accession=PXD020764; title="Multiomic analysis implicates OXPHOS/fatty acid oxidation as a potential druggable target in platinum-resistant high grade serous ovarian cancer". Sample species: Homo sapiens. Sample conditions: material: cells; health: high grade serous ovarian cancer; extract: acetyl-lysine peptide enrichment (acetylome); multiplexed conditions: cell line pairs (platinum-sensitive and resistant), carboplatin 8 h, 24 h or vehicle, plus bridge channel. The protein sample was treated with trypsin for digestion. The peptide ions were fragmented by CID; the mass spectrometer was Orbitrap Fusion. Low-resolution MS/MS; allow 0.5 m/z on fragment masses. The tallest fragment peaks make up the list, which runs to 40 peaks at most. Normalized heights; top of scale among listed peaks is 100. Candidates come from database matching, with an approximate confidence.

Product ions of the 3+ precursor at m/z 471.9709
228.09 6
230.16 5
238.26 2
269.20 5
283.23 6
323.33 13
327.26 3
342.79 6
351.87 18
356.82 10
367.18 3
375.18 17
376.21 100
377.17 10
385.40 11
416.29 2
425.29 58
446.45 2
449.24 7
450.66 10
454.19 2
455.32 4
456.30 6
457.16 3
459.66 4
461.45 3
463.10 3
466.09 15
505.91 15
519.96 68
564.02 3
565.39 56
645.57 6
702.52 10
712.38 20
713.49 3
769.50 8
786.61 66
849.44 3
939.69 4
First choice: (tmt)-HVVFGK(ac)VK(tmt), 99%
Mods: a TMT 6/10/11-plex tag on the N-terminus, acetylation on K6 and a TMT 6/10/11-plex tag on K8
Elemental formula: C62[13C]8H114N14[15N]2O14
Precursor mass error: -0.1 ppm
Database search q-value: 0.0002
Source protein: Peptidyl-prolyl cis-trans isomerase A (PPIA, P62937)
Observed mass: 1412.891 Da
Order not fixed by the main ion series: none
Assigned peaks:
* 238.26 = y2^2+
* 283.23 = b3^2+
* 323.33 = y3^2+
* 351.87 = y4^2+
* 356.82 = b4^2+
* 367.18 = b1
* 376.21 = y1
* 377.17 = y1 13C
* 385.40 = b5^2+
* 425.29 = y5^2+
* 519.96 = b7^2+
* 565.39 = b3
* 645.57 = y3
* 702.52 = y4
* 712.38 = b4
* 713.49 = b4 13C
* 769.50 = b5
* 849.44 = y5
* 939.69 = b6